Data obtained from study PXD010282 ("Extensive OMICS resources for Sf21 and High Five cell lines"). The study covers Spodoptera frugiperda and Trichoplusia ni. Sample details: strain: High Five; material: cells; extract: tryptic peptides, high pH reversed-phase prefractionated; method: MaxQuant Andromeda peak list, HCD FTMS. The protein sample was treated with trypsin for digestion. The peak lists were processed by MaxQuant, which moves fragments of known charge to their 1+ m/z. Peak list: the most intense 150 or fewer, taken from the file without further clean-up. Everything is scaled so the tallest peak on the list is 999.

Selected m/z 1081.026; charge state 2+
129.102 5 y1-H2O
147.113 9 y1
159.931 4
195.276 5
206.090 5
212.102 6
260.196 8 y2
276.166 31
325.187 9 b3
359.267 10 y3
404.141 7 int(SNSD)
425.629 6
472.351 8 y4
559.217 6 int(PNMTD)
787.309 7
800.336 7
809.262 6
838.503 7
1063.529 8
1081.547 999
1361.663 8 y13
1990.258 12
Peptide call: LPNMTDQGDSQSNSDVIVIK
Estimated confidence: 0.90
Mods: none
Theoretical neutral mass: 2160.0369 Da
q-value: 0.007
Protein: Uncharacterized protein LOC113492339 isoform X1 (LOC113492339, A0A7E5VBF2)
Protein positions: 1056-1075
Species: Trichoplusia ni